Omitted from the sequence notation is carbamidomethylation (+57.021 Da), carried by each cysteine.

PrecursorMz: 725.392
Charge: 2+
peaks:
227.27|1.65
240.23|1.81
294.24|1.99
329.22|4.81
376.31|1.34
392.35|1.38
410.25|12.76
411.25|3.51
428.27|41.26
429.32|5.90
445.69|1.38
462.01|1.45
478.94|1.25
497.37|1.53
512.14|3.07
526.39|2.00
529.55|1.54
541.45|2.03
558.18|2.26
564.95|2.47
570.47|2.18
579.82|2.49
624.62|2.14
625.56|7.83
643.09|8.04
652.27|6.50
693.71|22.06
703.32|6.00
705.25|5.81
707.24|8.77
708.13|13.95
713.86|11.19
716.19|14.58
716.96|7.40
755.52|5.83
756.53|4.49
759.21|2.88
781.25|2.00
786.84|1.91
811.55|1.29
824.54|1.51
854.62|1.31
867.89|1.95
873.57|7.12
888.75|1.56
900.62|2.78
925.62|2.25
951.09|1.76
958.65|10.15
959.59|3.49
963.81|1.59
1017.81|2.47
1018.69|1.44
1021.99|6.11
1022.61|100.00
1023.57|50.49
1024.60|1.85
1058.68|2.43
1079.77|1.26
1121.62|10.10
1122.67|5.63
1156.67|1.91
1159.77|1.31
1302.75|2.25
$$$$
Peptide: AEKVPAVANYIM(+15.99)K
ID confidence: 99%
Lower-ranked matches: none
PTMs: oxidation on M12
Calculated mass: 1448.7697 Da
Bonds covered: 7 of 12
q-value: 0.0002
Order not shown by the fragments: A1-E2, A6-V7, A8-N9, Y10-I11, M12-K13
Annotated peaks:
329.22	b3
410.25	b4-H2O
428.27	b4
429.32	b4 isotope
570.47	y4
625.56	y11++
716.19	prec-H2O++
755.52	y6
925.62	y8
1022.61	y9
1023.57	y9 isotope
1121.62	y10
1122.67	y10 isotope
1156.67	b11

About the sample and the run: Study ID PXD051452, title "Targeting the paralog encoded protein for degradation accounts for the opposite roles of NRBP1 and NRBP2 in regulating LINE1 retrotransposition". The sample under study is from Homo sapiens. Recorded for this sample: strain: MCF-7; material: cells; extract: immunoprecipitate, in-gel trypsin digest. For digestion, trypsin was used. Fragments were measured at unit resolution, so match them within 0.5 m/z.